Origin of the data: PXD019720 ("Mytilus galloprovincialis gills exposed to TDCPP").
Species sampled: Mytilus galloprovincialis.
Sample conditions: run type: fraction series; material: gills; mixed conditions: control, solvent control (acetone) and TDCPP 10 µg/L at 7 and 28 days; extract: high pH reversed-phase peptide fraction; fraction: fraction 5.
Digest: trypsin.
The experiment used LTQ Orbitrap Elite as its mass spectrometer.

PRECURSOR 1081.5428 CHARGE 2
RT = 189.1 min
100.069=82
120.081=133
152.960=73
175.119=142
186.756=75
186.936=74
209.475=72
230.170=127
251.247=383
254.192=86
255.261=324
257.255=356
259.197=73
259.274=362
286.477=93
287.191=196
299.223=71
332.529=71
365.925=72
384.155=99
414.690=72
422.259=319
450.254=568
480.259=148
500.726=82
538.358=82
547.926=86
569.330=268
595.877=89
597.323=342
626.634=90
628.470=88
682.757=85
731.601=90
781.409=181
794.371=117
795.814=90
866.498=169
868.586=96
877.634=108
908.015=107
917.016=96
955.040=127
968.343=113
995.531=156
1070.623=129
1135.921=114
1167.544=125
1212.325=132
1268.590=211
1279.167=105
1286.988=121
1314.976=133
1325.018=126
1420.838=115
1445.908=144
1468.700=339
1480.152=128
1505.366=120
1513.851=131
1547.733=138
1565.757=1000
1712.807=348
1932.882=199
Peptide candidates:
1. [TMT6plex]-GYFPSITLMEGGAETGFR | almost certain, 99%
Error: -0.3 ppm; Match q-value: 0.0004; Protein: Actin-modulator (MGAL_10B092197A, A0A8B6E885); Position in protein: 140-157; Observed mass: 2161.071 Da
Marked peaks:
1565.757,y15
450.254,b2
597.323,b3
1468.700,y14
422.259,a2
569.330,a3
1268.590,y12
287.191,b1
781.409,b5
995.531,b7
480.259,y4
175.119,y1
120.081,Imm-F
230.170,whole tag
1167.544,y11
794.371,y8
259.197,a1